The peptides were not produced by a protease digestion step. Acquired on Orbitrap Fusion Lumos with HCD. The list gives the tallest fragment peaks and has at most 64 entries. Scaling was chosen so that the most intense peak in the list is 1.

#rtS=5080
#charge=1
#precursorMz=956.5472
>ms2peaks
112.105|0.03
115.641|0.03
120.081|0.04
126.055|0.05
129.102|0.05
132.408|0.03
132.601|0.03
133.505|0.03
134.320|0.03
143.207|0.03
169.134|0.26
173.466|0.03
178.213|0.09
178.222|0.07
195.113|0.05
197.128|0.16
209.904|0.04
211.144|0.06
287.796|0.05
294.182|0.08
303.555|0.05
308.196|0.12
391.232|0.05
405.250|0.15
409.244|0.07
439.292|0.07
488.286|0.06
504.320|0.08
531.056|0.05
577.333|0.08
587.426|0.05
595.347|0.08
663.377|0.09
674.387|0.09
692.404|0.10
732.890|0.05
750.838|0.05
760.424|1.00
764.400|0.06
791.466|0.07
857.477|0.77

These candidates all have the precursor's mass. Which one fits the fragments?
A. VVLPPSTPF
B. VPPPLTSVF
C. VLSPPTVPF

B fits best.

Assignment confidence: almost certain, 99%
Interpreted peaks: [(120.081, "imm F"), (169.134, "a2"), (195.113, "internal PP"), (197.128, "b2"), (211.144, "internal PL"), (294.182, "b3"), (308.196, "internal PPL"), (391.232, "b4"), (405.250, "internal PPPL"), (409.244, "internal PPLT"), (504.320, "b5"), (595.347, "internal PPLTSV"), (663.377, "y6"), (674.387, "b7-18"), (692.404, "b7"), (760.424, "y7"), (791.466, "b8"), (857.477, "y8")]